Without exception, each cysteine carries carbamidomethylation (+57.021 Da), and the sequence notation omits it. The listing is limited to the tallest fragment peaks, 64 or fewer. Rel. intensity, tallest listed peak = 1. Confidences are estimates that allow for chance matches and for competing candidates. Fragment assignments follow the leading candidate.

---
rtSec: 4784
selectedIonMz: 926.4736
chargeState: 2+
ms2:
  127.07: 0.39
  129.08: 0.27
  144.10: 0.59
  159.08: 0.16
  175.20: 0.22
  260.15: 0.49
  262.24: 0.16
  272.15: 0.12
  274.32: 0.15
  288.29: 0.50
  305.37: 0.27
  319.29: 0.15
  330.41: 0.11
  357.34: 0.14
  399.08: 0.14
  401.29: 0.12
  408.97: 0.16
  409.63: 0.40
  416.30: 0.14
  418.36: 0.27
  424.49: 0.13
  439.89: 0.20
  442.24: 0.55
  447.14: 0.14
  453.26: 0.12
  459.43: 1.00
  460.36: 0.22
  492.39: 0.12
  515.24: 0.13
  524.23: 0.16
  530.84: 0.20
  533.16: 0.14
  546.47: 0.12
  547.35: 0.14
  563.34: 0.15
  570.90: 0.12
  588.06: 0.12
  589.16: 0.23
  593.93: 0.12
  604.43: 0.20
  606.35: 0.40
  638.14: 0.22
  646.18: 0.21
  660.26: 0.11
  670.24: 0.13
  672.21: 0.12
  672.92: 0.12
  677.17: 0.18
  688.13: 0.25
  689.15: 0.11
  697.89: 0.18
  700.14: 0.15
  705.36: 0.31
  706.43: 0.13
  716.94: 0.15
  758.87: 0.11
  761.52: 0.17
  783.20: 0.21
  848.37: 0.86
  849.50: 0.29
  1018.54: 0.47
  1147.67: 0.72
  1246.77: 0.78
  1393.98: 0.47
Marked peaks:
175.20 y1
262.24 y2
524.23 y4
638.14 y5
848.37 y7
1018.54 y9
1147.67 y10
1246.77 y11
1393.98 y12
783.20 y13++
288.29 b2
459.43 b3
606.35 b4
705.36 b5
442.24 b3-NH3
260.15 a2
159.08 Imm-W
460.36 b3 isotope
706.43 b5 isotope
849.50 y7 isotope
Best match: TWK[Carbamyl]FVEGLPINDFSR, probability 0.90
Molecular formula: C86H126N22O24 | Error: +0.6 ppm | Intensity explained: 52% | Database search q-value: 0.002 | Protein match: Malate dehydrogenase, cytoplasmic (Mdh1, P14152) | Taxon: Mus musculus | Neutral mass: 1850.933 Da

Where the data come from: The sample was sourced from Mus musculus. The sample: material: retina; genotype: RhoP23H/WT heterozygous; health: retinitis pigmentosa model (autosomal dominant). Peptides were produced with trypsin as the protease. Setup: Orbitrap Fusion Lumos, HCD. MS2 resolution: low (0.5 m/z tolerance).